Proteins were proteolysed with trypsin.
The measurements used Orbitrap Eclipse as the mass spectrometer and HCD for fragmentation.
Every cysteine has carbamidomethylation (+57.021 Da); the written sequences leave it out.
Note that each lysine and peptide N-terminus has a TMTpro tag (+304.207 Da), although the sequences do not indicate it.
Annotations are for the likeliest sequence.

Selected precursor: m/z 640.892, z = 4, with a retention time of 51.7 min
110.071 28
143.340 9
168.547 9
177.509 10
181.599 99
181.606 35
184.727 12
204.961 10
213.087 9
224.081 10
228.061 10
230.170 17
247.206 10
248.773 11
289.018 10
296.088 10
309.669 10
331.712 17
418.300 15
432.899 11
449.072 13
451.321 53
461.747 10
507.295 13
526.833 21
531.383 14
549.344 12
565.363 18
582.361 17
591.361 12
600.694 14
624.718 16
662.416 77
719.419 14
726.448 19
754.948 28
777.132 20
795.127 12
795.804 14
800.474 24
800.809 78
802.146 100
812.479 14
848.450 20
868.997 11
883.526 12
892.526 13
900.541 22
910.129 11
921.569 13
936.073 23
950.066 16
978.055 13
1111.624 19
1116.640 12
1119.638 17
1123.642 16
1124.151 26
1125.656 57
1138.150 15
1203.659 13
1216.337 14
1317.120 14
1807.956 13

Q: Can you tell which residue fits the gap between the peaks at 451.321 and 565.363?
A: With a residue mass of 114.043, asparagine (N) matches the gap of 114.042.

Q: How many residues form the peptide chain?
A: Its length is 14 residues.

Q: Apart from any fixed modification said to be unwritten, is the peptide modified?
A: No modifications to list.

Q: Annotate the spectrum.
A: 451.32 [y1]; 565.36 [y2]; 662.42 [y3]; 331.71 [y3++]; 754.95 [y10++]; 869.00 [y12++]; 526.83 [b4++]; 900.54 [b10++]; 600.69 [b10+++]; 950.07 [b11++]; 591.36 [b5-H2O++]; 726.45 [b7-NH3++]

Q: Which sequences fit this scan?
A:
1. SKLDFLRPFSVPNK - 0.99